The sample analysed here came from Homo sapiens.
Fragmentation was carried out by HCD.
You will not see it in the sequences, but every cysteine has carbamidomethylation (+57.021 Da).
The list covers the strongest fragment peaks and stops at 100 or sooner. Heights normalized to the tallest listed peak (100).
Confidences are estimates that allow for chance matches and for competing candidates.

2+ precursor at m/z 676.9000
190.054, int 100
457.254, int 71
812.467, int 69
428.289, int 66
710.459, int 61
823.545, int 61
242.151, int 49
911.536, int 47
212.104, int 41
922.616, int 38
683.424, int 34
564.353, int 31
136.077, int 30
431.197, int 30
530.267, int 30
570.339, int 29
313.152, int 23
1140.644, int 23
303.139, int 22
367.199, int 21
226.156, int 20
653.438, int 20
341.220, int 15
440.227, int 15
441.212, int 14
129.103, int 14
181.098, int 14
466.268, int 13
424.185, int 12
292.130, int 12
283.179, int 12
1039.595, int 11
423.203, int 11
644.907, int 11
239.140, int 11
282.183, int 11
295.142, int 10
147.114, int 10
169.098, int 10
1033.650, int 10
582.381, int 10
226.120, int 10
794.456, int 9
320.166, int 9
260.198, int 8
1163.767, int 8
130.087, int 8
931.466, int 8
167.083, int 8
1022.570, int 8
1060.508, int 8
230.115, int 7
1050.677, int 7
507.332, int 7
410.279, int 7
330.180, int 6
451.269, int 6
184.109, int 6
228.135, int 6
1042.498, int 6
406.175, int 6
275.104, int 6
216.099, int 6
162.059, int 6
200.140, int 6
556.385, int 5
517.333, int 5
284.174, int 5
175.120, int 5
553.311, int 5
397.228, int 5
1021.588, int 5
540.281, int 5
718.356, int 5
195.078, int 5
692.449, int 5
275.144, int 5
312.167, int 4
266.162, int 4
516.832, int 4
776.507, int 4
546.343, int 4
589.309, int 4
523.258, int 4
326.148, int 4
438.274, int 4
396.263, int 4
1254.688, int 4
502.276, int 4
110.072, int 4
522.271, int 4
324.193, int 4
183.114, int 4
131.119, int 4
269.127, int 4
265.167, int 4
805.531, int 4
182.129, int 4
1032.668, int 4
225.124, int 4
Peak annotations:
147.11: y1
260.20: y2
428.29: y4
556.39: y5
653.44: y6
710.46: y7
823.55: y8
922.62: y9
1050.68: y10
1163.77: y11
582.38: y11^2+
190.05: b1
303.14: b2
431.20: b3
530.27: b4
1022.57: b9
129.10: y1-H2O
130.09: y1-NH3
410.28: y4-H2O
1033.65: y10-NH3
239.14: b2-CH4SO
367.20: b3-CH4SO
466.27: b4-CH4SO
162.06: a1
275.14: a2
502.28: a4
644.91: precursor-CH4SO^2+
282.18: internal PAL
283.18: internal GPK
341.22: internal IQV
396.26: internal LGPK
507.33: internal PKPAL
Peptide: [Acetyl]-M[Oxidation]IQVLGPKPALK
Conf.: good
Modifications: acetylation on the N-terminus and oxidation on M1
Chemical formula: C62H109N15O16S
Theoretical neutral mass: 1351.7897 Da
Bonds covered: 11 of 11
Protein match: Macrophage-capping protein (CAPG, P40121)
Order taken from the database: none